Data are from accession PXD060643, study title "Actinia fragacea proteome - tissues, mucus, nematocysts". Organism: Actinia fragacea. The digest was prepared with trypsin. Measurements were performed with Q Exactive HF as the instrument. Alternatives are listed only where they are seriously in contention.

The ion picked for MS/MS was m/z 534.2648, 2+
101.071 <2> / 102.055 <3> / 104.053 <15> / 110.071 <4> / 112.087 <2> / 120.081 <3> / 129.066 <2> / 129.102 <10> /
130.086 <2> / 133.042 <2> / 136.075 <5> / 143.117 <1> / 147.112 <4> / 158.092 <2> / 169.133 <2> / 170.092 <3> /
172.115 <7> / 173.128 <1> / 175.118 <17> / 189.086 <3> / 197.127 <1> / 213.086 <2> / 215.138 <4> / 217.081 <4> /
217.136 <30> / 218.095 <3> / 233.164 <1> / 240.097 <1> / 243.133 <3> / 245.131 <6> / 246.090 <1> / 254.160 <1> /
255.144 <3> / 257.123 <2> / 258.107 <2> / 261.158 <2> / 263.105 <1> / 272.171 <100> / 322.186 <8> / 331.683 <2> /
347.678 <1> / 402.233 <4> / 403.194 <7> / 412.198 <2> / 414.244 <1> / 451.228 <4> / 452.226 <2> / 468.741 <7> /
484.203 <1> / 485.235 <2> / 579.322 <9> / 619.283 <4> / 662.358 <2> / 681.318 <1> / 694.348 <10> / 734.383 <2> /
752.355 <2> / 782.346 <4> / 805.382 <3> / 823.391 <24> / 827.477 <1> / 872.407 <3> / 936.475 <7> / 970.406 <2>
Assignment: MLEDKEFR [very strong, 99%]
Modified residues: none | Calculated mass: 1066.5117 Da | Mass error: +3.1 ppm | Cleavages seen: 7 of 7 | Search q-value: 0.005 | Specificity: one end was not made by the enzyme | Residues the ladder does not order: none
Peak labels: a2 217.14 | y6 823.39 | y1 175.12 | imm. M 104.05 | y5 694.35 | y4 579.32 | y2 322.19 | y7 936.48 | y7++ 468.74 | y6-H2O++ 403.19 | b2 245.13 | int. LE-CO 215.14 | y3 451.23 | imm. F 120.08 | y6-H2O 805.38 | imm. E 102.06 | int. LE 243.13 | y6++ 412.20 | y1-NH3 158.09 | imm. R-NH3 112.09 | y5++ 347.68